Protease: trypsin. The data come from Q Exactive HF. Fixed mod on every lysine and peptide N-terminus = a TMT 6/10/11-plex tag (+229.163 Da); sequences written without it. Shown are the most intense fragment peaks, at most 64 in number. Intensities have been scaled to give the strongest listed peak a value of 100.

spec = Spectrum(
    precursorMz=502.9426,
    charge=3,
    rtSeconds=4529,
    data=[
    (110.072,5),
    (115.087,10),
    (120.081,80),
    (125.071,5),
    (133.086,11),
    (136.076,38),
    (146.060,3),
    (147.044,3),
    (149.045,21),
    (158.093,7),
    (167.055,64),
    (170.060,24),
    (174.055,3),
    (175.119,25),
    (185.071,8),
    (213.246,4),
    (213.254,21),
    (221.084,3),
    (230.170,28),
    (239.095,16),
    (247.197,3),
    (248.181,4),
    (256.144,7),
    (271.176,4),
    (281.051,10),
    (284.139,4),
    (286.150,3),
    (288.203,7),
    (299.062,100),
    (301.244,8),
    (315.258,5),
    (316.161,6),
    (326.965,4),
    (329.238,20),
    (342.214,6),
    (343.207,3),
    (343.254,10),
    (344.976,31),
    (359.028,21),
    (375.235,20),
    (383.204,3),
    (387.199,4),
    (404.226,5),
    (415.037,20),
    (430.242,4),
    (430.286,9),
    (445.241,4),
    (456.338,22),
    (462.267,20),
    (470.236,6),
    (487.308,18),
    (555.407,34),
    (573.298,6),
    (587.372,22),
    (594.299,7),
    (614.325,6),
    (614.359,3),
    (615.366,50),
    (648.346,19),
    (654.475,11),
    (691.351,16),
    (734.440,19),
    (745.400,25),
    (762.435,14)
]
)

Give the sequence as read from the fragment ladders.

The neutral mass calculated from the precursor m/z 502.9426 and charge 3+ is 1505.806 Da.

y series read C-terminus first; origin at water plus a proton (19.018):
y1 175.119: +156.101 = R
y2 288.203: +113.084 = L/I
y3 375.235: +87.032 = S
y4 462.267: +87.032 = S
y5 648.346: +186.079 = W
y6 745.400: +97.054 = P
From the end of the y ladder to the whole peptide (MH+): 761.41 = residues left unassigned

b ladder, starting at 1.007 for a proton, read from the N-terminus:
b1 329.238: +328.231 = V with the terminal +229.16
b2 430.286: +101.048 = T
b3 487.308: +57.022 = G
b4 615.366: +128.058 = Q
b5 762.435: +147.069 = F

The matched peptide is VTGQFPWSSLR, calculated mass 1505.819 Da. The ladders do not distinguish L from I.

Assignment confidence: 99%
Annotated peaks:
- y1, 175.119
- y2, 288.203
- y3, 375.235
- y4, 462.267
- y5, 648.346
- y6, 745.400
- b1, 329.238
- b2, 430.286
- b3, 487.308
- b4, 615.366
- b5, 762.435
- y1-NH3, 158.093
- y2-NH3, 271.176
- y4-NH3, 445.241
- y5-NH3^2+, 316.161
- a1, 301.244
- a4, 587.372
- a5, 734.440
- Imm-F, 120.081
- cleaved tag, 230.170